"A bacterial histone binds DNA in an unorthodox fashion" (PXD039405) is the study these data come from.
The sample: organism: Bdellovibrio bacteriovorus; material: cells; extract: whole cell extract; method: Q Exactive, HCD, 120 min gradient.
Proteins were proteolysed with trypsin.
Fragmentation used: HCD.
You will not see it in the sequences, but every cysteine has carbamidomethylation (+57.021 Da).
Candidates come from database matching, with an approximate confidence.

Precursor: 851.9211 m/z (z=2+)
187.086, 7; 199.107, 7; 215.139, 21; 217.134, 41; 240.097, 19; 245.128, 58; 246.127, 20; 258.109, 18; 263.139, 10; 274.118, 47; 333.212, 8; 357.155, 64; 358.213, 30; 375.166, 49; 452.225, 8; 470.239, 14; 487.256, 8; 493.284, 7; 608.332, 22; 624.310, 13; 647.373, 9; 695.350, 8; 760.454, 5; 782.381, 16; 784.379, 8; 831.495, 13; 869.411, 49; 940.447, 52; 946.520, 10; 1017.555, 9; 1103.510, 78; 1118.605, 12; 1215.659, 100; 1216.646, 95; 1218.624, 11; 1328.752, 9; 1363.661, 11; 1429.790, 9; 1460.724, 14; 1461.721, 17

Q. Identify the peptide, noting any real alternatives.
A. EIPFLYASSAATYGGR
Est. probability: 90%
Lower-ranked matches: none in contention

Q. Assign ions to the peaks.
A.
y11	1103.510
y10	940.447
y9	869.411
int. IPF	358.213
a2	215.139
y14 M+1	1461.721
y8	782.381
y14	1460.724
y6	624.310
y13	1363.661
y7	695.350
b4	487.256
y4	452.225

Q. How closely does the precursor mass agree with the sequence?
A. Calc. m/z 851.9254, error -5.0 ppm.

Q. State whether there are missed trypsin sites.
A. None.

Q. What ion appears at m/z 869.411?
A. You are looking at y9 at m/z 869.411, which corresponds to the last 9 residues (SSAATYGGR), charge 1+.

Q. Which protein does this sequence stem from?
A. ADP-L-glycero-D-manno-heptose-6-epimerase (hldD, P67911, Escherichia coli), residues 108 to 123.